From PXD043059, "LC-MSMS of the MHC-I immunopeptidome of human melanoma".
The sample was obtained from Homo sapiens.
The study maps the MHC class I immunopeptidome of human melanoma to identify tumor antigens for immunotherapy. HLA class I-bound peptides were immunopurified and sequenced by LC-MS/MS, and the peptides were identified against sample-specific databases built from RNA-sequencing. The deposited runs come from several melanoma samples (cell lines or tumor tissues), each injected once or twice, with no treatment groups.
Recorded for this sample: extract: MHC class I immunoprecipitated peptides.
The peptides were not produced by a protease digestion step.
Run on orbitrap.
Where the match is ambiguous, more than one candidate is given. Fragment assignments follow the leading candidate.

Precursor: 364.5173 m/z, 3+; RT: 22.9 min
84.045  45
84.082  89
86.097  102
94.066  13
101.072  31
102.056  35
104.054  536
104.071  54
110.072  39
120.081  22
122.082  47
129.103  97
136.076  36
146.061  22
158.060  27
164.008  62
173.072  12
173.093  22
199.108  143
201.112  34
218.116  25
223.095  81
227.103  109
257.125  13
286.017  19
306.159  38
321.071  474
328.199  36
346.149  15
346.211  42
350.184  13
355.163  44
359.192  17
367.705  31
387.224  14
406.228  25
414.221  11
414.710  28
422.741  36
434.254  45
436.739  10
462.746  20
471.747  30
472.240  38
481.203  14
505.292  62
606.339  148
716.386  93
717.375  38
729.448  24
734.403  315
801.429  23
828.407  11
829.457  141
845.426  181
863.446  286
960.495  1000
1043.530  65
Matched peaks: y2 +RM (306.159), y3 +K (434.254), y4 +A (505.292), y5 +T (606.339), y6 +Q (734.403), y6++ (367.705), y7 +E (863.446), y8 +P (960.495), b8++ (471.747), y6-H2O (716.386), y6-NH3 (717.375), y6-NH3++ (359.192), y7-H2O (845.426), y8-NH3++ (472.240), b8-H2O++ (462.746), internal TA (173.093), internal PE-CO (199.108), internal PE (227.103), internal PEQ (355.163), imm E-H2O (84.045), imm K-NH3 (84.082), imm Q (101.072), imm E (102.056), imm M (104.054)
Peptide: MPEQTAKRM (confidence 99%)
Molecular formula: C44H78N14O14S2; Calculated mass: 1090.5263 Da; Error: +3.4 ppm; Explained intensity: 67%; Taxon: Homo sapiens; Precursor neutral mass: 1090.530 Da